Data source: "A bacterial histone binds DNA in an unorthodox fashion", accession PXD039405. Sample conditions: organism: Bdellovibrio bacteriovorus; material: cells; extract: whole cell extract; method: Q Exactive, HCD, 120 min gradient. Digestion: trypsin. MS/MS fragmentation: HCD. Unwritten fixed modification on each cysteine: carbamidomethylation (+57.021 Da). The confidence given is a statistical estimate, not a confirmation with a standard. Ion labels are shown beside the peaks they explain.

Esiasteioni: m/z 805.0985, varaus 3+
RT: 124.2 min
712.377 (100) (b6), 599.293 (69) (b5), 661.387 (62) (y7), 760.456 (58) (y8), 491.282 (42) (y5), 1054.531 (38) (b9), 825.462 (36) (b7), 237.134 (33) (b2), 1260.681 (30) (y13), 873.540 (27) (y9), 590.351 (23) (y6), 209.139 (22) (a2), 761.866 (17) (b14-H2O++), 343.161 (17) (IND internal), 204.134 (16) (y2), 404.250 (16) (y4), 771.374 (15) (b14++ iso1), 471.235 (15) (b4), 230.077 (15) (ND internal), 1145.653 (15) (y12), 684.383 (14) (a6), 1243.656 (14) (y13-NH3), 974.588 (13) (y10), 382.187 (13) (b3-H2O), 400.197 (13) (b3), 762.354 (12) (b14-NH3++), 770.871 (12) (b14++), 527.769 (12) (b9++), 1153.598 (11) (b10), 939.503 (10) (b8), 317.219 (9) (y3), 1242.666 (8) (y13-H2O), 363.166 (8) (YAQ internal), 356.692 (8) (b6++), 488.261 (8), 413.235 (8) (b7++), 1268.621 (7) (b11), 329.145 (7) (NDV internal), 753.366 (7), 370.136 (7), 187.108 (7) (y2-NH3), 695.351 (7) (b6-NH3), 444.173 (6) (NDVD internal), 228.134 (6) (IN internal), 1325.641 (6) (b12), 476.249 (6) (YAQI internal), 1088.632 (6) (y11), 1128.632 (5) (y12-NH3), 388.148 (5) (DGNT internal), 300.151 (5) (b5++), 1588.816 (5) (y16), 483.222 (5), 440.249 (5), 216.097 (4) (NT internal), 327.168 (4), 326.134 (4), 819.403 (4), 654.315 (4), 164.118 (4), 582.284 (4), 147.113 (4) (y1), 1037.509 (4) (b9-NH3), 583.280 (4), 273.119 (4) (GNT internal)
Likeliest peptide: HVYAQIINDVDGNTLVAVSSLGK
ID confidence: 0.99
Alternative assignments: nothing close
Elemental formula: C106H173N29O35 | Precursor mass error: +3.6 ppm | Explained intensity: 94% | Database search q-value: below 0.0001 | Source protein: Large ribosomal subunit protein uL18 (rplR, Q6MJ28) | Protein positions: 44-66 | Taxon: Bdellovibrio bacteriovorus | Stretches of unproven order: H1-V2